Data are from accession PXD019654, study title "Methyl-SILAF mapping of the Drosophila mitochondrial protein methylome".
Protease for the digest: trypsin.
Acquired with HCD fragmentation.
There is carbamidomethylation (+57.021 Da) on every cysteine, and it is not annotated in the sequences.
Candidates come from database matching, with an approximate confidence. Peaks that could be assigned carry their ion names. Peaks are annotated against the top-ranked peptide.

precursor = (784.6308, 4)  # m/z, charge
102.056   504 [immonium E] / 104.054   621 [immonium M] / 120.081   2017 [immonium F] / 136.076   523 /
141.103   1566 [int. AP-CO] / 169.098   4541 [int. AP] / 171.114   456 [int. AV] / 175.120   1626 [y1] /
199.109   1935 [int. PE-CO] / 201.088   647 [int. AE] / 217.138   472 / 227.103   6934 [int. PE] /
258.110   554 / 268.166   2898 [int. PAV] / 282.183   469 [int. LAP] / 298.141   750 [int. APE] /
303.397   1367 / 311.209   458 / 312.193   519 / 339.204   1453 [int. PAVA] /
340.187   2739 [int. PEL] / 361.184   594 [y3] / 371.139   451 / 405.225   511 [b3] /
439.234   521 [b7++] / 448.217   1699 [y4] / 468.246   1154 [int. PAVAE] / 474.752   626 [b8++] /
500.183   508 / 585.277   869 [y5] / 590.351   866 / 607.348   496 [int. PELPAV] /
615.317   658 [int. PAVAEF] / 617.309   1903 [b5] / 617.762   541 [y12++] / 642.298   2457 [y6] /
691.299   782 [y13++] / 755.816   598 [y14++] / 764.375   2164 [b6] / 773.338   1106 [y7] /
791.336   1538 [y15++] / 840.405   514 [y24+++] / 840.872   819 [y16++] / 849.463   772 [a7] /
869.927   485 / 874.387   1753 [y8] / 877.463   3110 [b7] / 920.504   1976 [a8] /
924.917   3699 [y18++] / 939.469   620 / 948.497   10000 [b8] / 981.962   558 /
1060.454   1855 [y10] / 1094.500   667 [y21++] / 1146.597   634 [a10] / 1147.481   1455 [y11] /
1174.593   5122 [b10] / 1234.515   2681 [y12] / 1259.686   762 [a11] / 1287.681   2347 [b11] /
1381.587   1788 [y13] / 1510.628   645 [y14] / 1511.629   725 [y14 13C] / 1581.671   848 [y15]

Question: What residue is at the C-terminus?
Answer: Arginine (R).

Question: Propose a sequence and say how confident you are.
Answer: TFRPDFLAPELPAVAEFSSGETMGHSADR
Probability: 0.99
Other possibilities: none